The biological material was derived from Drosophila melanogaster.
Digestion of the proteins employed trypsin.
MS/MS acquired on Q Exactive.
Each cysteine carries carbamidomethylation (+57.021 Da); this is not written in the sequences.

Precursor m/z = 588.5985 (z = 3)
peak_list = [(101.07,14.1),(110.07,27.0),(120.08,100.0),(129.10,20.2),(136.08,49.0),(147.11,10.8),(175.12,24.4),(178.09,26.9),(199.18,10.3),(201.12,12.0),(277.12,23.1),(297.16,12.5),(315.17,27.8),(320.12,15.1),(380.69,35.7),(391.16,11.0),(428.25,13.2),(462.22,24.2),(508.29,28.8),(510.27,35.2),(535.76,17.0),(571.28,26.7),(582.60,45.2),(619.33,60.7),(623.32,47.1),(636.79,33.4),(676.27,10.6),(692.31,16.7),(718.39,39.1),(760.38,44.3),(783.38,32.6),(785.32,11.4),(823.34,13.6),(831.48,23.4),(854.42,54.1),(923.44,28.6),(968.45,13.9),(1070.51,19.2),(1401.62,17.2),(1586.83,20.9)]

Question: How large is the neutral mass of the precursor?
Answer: 1762.774 Da, calculated as (m/z − 1.00728) × 3.

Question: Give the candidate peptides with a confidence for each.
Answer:
1. QSFEMAFYHDGIYR, almost certain

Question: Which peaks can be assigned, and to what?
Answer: 175.12 is y1 | 508.29 is y4 | 623.32 is y5 | 760.38 is y6 | 380.69 is y6++ | 923.44 is y7 | 462.22 is y7++ | 1070.51 is y8 | 535.76 is y8++ | 571.28 is y9++ | 636.79 is y10++ | 1401.62 is y11 | 692.31 is y11-H2O++ | 676.27 is b6-H2O | 823.34 is b7-H2O | 101.07 is a1 | 582.60 is p-H2O+++ | 277.12 is internal FE | 110.07 is imm H | 120.08 is imm F | 136.08 is imm Y

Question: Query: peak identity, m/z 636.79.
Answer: The signal at m/z 636.79 is annotated y10++: the last 10 residues (MAFYHDGIYR), charge 2+.

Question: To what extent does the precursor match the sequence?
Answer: The m/z calculates to 588.5997, so the error is -2.1 ppm.